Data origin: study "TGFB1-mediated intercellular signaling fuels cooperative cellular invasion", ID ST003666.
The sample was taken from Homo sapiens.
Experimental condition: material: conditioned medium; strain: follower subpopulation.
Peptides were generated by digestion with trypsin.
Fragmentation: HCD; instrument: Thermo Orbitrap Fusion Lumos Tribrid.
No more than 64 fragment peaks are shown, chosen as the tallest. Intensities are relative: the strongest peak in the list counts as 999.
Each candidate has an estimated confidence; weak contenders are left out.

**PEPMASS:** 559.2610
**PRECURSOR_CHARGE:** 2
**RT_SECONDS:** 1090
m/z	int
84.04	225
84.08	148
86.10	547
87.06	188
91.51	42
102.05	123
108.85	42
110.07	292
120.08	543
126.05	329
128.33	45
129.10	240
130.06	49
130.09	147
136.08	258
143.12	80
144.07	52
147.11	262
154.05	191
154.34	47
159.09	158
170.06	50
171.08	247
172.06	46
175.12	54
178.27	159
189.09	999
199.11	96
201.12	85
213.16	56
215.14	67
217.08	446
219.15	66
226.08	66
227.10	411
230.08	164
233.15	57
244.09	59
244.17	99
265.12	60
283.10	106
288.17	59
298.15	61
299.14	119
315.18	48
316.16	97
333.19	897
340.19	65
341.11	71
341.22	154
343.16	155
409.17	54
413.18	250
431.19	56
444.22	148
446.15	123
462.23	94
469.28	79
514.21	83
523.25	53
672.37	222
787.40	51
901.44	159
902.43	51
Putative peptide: SENDLPEWK - 0.99
Mods: none; Elemental formula: C49H72N12O18; Calculated monoisotopic mass: 1116.5088 Da; Precursor mass error: -1.2 ppm; Source protein: Ran-specific GTPase-activating protein (RANBP1, P43487); Taxon: Homo sapiens; Order taken from the database: S1-E2, L5-P6
Identified fragments:
y1: 147.11
y2: 333.19
y3: 462.23
y5: 672.37
y6: 787.40
y7: 901.44
b2: 217.08
b4: 446.15
y1-H2O: 129.10
y1-NH3: 130.09
y2-NH3: 316.16
y3-H2O: 444.22
a2: 189.09
int PE-CO: 199.11
int EN-H2O: 226.08
int PE: 227.10
int ND: 230.08
int EN: 244.09
int LPE: 340.19
int NDL: 343.16
int PEW: 413.18
Imm-E-H2O: 84.04
Imm-K-NH3: 84.08
Imm-L/I: 86.10
Imm-N: 87.06
Imm-E: 102.05
Imm-W: 159.09